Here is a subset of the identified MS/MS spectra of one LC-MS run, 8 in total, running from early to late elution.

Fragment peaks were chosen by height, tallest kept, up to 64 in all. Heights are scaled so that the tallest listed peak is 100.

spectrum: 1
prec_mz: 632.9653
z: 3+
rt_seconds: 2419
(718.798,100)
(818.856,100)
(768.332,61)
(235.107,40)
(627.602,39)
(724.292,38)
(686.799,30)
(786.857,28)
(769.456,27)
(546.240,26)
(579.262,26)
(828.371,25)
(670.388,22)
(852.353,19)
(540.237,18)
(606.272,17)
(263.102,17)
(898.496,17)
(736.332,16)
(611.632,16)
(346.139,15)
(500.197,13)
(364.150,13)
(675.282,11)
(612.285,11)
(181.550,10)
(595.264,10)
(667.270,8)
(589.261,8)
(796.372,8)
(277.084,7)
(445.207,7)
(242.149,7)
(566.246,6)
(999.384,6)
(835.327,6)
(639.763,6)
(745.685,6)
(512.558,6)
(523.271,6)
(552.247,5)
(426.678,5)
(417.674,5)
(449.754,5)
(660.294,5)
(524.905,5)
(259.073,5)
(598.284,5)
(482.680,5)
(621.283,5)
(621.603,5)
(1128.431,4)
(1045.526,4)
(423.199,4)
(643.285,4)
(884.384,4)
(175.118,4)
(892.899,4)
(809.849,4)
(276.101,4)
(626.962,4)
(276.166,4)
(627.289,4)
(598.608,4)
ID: KIQGGSVVEM(ox)QGDEM(ox)TR (prob. 99%)
Theoretical neutral mass: 1895.8717 Da; Mass error: +1.2 ppm; Organism: Mus musculus
Peak identities: y1 = 175.118 | y2 = 276.166 | y7-H2O++ = 417.674 | y3 = 423.199 | y7++ = 426.678 | b9++ = 449.754 | y8++ = 500.197 | b10++ = 523.271 | y4 = 552.247 | p-CH4SO+++ = 611.632 | p-H2O+++ = 626.962 | p-NH3+++ = 627.289 | y6-CH4SO = 660.294 | y5 = 667.270 | b7 = 670.388 | y6 = 724.292 | b8 = 769.456 | y7-NH3 = 835.327 | y7 = 852.353 | b9 = 898.496 | y8 = 999.384 | b10 = 1045.526 | y9 = 1128.431

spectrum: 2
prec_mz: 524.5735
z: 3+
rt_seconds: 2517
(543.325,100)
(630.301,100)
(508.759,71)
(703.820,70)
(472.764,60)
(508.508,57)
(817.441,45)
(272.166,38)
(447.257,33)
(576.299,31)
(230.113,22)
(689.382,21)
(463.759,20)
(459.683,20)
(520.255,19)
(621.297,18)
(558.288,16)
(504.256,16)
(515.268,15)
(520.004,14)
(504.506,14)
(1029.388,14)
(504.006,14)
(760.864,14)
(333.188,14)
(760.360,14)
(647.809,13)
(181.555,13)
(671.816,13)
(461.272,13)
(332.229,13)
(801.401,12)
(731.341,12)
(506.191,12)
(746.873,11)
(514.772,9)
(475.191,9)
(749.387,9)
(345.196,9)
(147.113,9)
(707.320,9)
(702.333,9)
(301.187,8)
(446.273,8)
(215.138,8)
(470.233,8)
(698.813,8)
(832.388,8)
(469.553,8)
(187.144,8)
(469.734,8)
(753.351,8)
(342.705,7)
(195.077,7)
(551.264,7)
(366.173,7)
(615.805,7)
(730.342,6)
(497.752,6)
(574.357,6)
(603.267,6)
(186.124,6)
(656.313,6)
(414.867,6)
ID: GTLC(cam)HDC(cam)GQPITGR (prob. 90%)
Theoretical neutral mass: 1570.6980 Da; Mass error: +0.4 ppm; Organism: Mus musculus
Peak identities: y5++ = 272.166 | y3 = 333.188 | y4 = 446.273 | b9-H2O++ = 506.191 | y5 = 543.325 | y12-NH3++ = 698.813 | y12++ = 707.320 | b9 = 1029.388
Probable second peptide in the scan: RGQTC(cam)VVHYTGM(ox)LEDGKK (4+, m/z 524.51): y1 = 147.113 | y3 = 332.229 | y4 = 447.257 | y5 = 576.299 | b5 = 603.267 | y6 = 689.382 | b6 = 702.333 | b7 = 801.401

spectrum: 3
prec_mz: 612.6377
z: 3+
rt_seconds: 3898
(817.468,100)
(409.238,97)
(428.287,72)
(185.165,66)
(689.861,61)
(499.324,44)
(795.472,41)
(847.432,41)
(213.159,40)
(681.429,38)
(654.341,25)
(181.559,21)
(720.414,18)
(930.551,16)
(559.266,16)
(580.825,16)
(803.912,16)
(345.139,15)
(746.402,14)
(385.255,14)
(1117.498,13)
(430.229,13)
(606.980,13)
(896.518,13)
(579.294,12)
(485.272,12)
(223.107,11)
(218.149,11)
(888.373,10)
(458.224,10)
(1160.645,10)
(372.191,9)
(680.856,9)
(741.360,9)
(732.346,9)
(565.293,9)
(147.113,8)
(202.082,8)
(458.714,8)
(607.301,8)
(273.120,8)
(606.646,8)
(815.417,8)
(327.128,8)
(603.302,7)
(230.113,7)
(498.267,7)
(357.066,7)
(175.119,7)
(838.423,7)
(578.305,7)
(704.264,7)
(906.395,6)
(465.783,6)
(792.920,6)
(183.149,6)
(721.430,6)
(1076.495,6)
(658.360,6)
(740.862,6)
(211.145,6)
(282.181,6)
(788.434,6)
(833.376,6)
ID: IVSNASC(cam)TTNC(cam)LSPLAK (prob. 99%)
Theoretical neutral mass: 1834.8917 Da; Mass error: -0.2 ppm; Organism: Mus musculus
Peak identities: y1 = 147.113 | a2 = 185.165 | b2 = 213.159 | y2 = 218.149 | internal-SNA = 273.120 | b3-H2O = 282.181 | y4 = 428.287 | b5 = 485.272 | y7 = 788.434 | b8 = 833.376
Probable second peptide in the scan: AASDIAM(ox)TELPPTHPIR (3+, m/z 612.65): y1 = 175.119 | b3 = 230.113 | b4 = 345.139 | y3 = 385.255 | b5 = 458.224 | y6 = 720.414 | y7 = 817.468 | y8 = 930.551 | y10 = 1160.645

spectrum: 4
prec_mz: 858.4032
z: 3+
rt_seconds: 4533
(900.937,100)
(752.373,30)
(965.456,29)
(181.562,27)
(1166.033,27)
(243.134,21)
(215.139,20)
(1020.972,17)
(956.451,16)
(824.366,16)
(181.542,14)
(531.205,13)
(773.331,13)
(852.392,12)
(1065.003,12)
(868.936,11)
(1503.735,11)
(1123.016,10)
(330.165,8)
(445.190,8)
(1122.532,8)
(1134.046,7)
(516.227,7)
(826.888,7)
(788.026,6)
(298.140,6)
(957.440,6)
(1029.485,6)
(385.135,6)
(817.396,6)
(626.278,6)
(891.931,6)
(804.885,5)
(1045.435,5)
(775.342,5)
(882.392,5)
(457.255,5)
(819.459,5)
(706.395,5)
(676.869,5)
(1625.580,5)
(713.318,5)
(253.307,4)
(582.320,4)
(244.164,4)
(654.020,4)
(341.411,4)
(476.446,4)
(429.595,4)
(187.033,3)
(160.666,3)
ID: IESDAQEPAEPEDDLDIM(ox)LGNKK (prob. 90%)
Theoretical neutral mass: 2572.1850 Da; Mass error: +1.1 ppm; Organism: Mus musculus
Peak identities: a2 = 215.139 | b2 = 243.134 | internal-EPA = 298.140 | b3 = 330.165 | b4 = 445.190 | b5 = 516.227 | b6-H2O = 626.278 | y6 = 706.395 | y13++ = 752.373 | b7 = 773.331 | p-H2O+++ = 852.392 | y16-CH4SO++ = 868.936 | y16-H2O++ = 891.931 | y16++ = 900.937 | y17-H2O++ = 956.451 | y17++ = 965.456 | y18-NH3++ = 1020.972 | y18++ = 1029.485 | y19++ = 1065.003 | y20++ = 1122.532 | y21++ = 1166.033 | y13 = 1503.735

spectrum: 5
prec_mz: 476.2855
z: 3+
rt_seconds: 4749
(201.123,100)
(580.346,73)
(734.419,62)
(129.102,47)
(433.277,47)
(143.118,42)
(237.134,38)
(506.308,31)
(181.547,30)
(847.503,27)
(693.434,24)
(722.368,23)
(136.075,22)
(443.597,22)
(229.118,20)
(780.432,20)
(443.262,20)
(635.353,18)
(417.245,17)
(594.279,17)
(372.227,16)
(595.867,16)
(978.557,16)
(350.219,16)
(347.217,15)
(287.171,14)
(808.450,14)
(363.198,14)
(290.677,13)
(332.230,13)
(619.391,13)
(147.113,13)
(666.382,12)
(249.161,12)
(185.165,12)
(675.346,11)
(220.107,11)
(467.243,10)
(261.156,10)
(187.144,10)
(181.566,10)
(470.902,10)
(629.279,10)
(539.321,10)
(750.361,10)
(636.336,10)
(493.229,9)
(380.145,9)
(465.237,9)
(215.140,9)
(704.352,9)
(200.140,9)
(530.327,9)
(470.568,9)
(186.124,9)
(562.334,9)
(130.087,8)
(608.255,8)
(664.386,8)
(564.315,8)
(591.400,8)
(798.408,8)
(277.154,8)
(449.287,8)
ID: VHLVGIDIFTGKK (prob. 99%)
Theoretical neutral mass: 1425.8344 Da; Mass error: +0.2 ppm
Peak identities: y1-H2O = 129.102 | y1-NH3 = 130.087 | y1 = 147.113 | internal-GK = 186.124 | internal-ID-CO = 201.123 | internal-ID = 229.118 | b2 = 237.134 | internal-TGK = 287.171 | y5++ = 290.677 | y3 = 332.230 | y6++ = 347.217 | b3 = 350.219 | y4 = 433.277 | y12+++ = 443.262 | y12+++ 13C = 443.597 | b4 = 449.287 | b5 = 506.308 | y10++ = 539.321 | y5-H2O = 562.334 | y5 = 580.346 | a6 = 591.400 | y11++ = 595.867 | b6 = 619.391 | y12++ = 664.386 | y6 = 693.434 | b7 = 734.419 | y7 = 808.450 | b8 = 847.503 | y9 = 978.557

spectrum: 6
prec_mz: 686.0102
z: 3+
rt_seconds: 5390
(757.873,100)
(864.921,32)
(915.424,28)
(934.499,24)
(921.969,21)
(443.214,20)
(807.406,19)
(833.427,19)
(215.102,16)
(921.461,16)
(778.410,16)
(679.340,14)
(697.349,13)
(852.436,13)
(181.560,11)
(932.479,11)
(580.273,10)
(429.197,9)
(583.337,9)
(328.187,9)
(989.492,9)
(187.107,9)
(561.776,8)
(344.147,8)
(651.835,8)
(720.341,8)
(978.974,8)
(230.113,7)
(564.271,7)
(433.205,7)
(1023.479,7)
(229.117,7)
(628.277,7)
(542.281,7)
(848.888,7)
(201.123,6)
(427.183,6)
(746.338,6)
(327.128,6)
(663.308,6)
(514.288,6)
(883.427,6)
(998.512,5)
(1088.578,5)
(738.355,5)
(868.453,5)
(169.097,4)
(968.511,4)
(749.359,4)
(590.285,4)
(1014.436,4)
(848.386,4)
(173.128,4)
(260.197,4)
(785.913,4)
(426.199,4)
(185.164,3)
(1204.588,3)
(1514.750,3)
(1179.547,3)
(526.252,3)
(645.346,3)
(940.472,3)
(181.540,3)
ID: VDIDVPDVDVHGPDWHLK (prob. 99%)
Theoretical neutral mass: 2055.0062 Da; Mass error: +1.3 ppm; Organism: Mus musculus
Peak identities: a2 = 187.107 | internal-DI-CO = 201.123 | b2 = 215.102 | internal-DI = 229.117 | y2 = 260.197 | b3 = 328.187 | internal-DID = 344.147 | internal-DVPD = 427.183 | internal-DVDV = 429.197 | b4 = 443.214 | a5 = 514.288 | internal-PDVDV = 526.252 | b5 = 542.281 | y4 = 583.337 | y11++ = 651.835 | internal-PDVDVH = 663.308 | y13-NH3++ = 749.359 | y13++ = 757.873 | y14++ = 807.406 | y7 = 852.436 | y15++ = 864.921 | y16++ = 921.461 | y16++ 13C = 921.969 | y17++ = 978.974 | y8 = 989.492 | b11 = 1204.588 | y13 = 1514.750

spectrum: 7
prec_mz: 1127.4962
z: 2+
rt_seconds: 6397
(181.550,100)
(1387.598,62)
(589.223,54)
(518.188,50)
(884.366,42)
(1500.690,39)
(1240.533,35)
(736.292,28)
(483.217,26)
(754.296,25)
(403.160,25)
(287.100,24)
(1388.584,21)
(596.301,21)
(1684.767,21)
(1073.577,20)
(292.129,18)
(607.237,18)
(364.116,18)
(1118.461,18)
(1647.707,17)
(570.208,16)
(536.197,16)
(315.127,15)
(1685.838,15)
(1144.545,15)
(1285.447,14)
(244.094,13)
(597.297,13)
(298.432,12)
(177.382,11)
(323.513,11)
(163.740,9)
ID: EYQDAFLFNELKGETM(ox)DTS (prob. 90%)
Theoretical neutral mass: 2252.9783 Da; Mass error: -0.2 ppm; Organism: Mus musculus
Peak identities: internal-QD = 244.094 | internal-YQ = 292.129 | internal-QDA = 315.127 | internal-TM(ox)D = 364.116 | b3-H2O = 403.160 | b4-H2O = 518.188 | b4 = 536.197 | y5 = 570.208 | b5-H2O = 589.223 | b5 = 607.237 | b6-H2O = 736.292 | b6 = 754.296 | y8 = 884.366 | y11 = 1240.533 | y12 = 1387.598 | y13 = 1500.690 | b14 = 1684.767

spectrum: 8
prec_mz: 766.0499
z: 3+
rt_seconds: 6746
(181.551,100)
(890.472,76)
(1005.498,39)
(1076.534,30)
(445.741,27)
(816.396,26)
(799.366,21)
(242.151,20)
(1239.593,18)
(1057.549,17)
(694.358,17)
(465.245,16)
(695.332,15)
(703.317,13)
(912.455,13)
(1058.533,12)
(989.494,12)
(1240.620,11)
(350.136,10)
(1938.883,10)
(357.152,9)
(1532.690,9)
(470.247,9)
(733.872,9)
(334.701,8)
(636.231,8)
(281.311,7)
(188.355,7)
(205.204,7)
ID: NNQFQALLQYADPVNAQYAK (prob. 90%)
Theoretical neutral mass: 2295.1284 Da; Mass error: -0.2 ppm; Organism: Mus musculus
Peak identities: internal-LQ = 242.151 | internal-YAD = 350.136 | b3 = 357.152 | y8++ = 445.741 | y6 = 694.358 | b6 = 703.317 | b7-NH3 = 799.366 | b7 = 816.396 | y8 = 890.472 | b8-NH3 = 912.455 | y9 = 1005.498 | b9 = 1057.549 | y10-H2O = 1058.533 | y10 = 1076.534 | y11 = 1239.593

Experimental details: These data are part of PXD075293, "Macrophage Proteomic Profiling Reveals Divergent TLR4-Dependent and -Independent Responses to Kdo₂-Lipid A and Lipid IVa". Source organism: Mus musculus. Immortalized mouse bone-marrow-derived macrophages were stimulated with hexa-acylated Kdo2-lipid A or tetra-acylated lipid IVa extracellularly, by transfection, or by Pam3CSK4 priming followed by transfection (non-canonical inflammasome stimulation), and profiled by label-free proteomics. These runs are a pilot comparing acyloxyacyl hydrolase (AOAH) knockout and wild-type macrophages under double stimulation with Kdo2-lipid A. Conditions of this sample: strain: immortalized bone-marrow-derived macrophages (iBMDM); material: cells; genotype: wild type; treatment: Pam3CSK4 priming then transfected Kdo2-lipid A (double stimulation); time: 6 h priming then 24 h transfection. The sample was digested using trypsin. Spectra were acquired by HCD fragmentation; the instrument was LTQ Orbitrap Elite.